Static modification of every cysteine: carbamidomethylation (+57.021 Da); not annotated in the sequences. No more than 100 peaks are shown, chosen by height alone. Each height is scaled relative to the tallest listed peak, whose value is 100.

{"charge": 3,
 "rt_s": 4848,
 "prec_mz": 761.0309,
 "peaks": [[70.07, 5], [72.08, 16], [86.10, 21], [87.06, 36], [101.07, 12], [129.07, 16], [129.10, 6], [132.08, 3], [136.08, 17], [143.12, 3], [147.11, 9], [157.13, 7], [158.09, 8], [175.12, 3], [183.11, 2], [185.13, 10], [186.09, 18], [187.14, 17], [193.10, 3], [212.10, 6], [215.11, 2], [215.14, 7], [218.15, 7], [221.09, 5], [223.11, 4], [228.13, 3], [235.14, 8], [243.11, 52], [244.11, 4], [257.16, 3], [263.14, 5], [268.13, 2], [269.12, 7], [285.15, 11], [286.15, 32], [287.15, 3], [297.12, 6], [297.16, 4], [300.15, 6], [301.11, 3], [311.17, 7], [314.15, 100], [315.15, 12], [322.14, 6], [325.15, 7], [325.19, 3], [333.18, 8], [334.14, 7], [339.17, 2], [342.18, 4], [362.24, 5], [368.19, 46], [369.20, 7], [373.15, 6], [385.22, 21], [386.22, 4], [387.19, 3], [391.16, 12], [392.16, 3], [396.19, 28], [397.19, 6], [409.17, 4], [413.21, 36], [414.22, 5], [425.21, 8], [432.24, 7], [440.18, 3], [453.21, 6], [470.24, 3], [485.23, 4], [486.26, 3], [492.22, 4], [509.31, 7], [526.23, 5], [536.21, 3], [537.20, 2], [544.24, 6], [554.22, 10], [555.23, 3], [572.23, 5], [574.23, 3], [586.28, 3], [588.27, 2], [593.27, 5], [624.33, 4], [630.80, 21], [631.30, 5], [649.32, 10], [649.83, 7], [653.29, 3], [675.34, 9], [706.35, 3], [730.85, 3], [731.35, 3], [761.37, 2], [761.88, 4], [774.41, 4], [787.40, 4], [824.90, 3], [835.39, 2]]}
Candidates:
1. GANAVGYTSYPDNAIYDFSKK (firm)
Modified residues: none; Formula: C103H149N25O34; Error: +0.4 ppm; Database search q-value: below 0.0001; Organism: Cryptococcus neoformans; Neutral mass: 2280.071 Da; Residues whose order the peaks leave open: G1-A2, T8-S9, P11-I15, S19-K20
Fragment ions: 70.07 P immonium | 72.08 V immonium | 86.10 L/I immonium | 87.06 N immonium | 101.07 a2+ | 129.07 b2+ | 129.10 y1-H2O+ | 136.08 Y immonium | 147.11 y1+ | 157.13 int(AI-CO) | 158.09 int(AN-CO) | 185.13 int(AI) | 186.09 int(AN) | 193.10 int(GY-CO) | 215.11 a3+ | 221.09 int(GY) | 228.13 int(AVG) | 243.11 b3+ | 244.11 b3+ isotope | 285.15 int(NAV) | 286.15 a4+ | 287.15 a4+ isotope | 297.12 b4-NH3+ | 301.11 int(DNA) | 314.15 b4+ | 315.15 b4+ isotope | 322.14 int(GYT) | 342.18 int(NAVG) | 362.24 y3+ | 385.22 a5+ | 386.22 a5+ isotope | 396.19 b5-NH3+ | 397.19 b5-NH3+ isotope | 409.17 int(GYTS) | 413.21 b5+ | 414.22 b5+ isotope | 453.21 b6-NH3+ | 470.24 b6+ | 509.31 y4+ | 624.33 y5+ | 649.32 y11++ | 649.83 y11++ isotope | 730.85 y12++ | 731.35 y12++ isotope | 787.40 y6+ | 824.90 y14++

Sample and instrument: Source organism: Cryptococcus neoformans VNI. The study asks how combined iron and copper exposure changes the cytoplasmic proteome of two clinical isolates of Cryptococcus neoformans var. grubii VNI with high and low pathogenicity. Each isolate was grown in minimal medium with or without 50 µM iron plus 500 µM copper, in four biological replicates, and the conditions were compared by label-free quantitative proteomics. The sample: strain: clinical isolate 2807 (VNI); material: cytoplasmic protein extract of yeast cells; medium: minimal medium. The protein sample was treated with trypsin for digestion. The mass spectrometer was Q Exactive HF.